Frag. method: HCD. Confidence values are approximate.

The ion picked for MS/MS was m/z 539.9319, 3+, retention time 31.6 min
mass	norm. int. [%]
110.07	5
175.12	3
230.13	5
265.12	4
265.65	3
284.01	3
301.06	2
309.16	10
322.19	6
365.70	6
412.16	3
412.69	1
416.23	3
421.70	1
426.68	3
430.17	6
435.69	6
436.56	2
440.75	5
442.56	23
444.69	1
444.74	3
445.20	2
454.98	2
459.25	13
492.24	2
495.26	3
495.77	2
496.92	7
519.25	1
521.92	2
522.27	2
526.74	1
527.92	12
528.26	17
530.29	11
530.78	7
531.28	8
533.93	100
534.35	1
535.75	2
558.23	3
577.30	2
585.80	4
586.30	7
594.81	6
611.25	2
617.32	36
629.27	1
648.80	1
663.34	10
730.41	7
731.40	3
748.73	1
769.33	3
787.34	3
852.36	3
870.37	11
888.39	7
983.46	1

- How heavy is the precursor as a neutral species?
  M = (m/z − 1.00728) × 3 = 1616.774 Da.

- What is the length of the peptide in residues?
  Residue count: 14.

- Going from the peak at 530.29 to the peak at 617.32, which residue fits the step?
  Here the gap is 87.03, a match for serine (S) with its residue mass of 87.03.

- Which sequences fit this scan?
  EYHQATGTLSAHFR
Assignment confidence: very high, 99%

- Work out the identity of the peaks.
  110.07 -> immonium H, 175.12 -> y1, 230.13 -> y3(2+), 265.12 -> a2, 265.65 -> y4(2+), 309.16 -> y5(2+), 322.19 -> y2, 365.70 -> y6(2+), 412.16 -> b3-H2O, 416.23 -> y7(2+), 430.17 -> b3, 435.69 -> b8-H2O(2+), 442.56 -> y12(3+), 444.74 -> y8(2+), 459.25 -> y3, 492.24 -> b9-H2O(2+), 495.26 -> y9(2+), 496.92 -> y13(3+), 522.27 -> y10-NH3(2+), 530.29 -> y4, 530.78 -> y10(2+), 531.28 -> y10(2+) M+1, 533.93 -> prec-H2O(3+), 535.75 -> b10-H2O(2+), 558.23 -> b4, 585.80 -> y11-H2O(2+), 586.30 -> y11-NH3(2+), 594.81 -> y11(2+), 611.25 -> b5-H2O, 617.32 -> y5, 629.27 -> b5, 648.80 -> b12(2+), 663.34 -> y12(2+), 769.33 -> b7-H2O, 787.34 -> b7, 870.37 -> b8-H2O, 888.39 -> b8, 983.46 -> b9-H2O